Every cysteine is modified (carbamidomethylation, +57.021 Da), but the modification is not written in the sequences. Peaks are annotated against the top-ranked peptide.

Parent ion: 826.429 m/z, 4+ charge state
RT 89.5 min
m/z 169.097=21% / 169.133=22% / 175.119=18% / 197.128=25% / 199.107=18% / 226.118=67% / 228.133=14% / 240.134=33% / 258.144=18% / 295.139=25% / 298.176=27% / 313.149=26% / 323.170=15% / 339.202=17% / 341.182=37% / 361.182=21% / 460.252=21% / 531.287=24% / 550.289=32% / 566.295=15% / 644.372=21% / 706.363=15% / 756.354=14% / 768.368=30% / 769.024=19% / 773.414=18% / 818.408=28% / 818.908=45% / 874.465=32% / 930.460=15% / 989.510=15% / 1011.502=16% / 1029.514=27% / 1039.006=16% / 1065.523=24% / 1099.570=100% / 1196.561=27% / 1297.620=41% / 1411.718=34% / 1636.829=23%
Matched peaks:
1099.570	y10
226.118	PQ internal
818.908	y15 2+
1297.620	y12-NH3
341.182	TPAA internal
1411.718	y13
240.134	PAA internal
874.465	y8
550.289	y10 2+
1029.514	b11
298.176	PVT internal
313.149	QPS internal
295.139	QPS-H2O internal
197.128	VP internal
531.287	y5
1636.829	y15
169.133	VP-CO internal
644.372	y6
361.182	y3
460.252	y4
169.097	PA internal
199.107	TP internal
175.119	y1
773.414	y7
1011.502	b11-H2O
706.363	y13 2+
323.170	PQP internal
930.460	b10
566.295	PAATPQ internal
228.133	LGG internal
Match: LSQGTTLGGDVPVTPAATPQPSQPQTELAVGER 90%
Monoisotopic mass: 3301.6790 Da | Matched intensity: 80% | Bond coverage: 12 of 32 | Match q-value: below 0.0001 | Protein: Cell division coordinator CpoB (cpoB, Q5LNU6) | Protein's organism: Ruegeria pomeroyi

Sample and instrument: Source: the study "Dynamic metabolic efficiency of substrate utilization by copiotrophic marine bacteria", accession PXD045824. Species in the dataset: Alteromonas macleodii and Ruegeria pomeroyi DSS-3. Conditions of this sample: strain: DSS-3; material: cells; medium: acetate. Digestion was done with trypsin. Spectra were acquired on Orbitrap Fusion.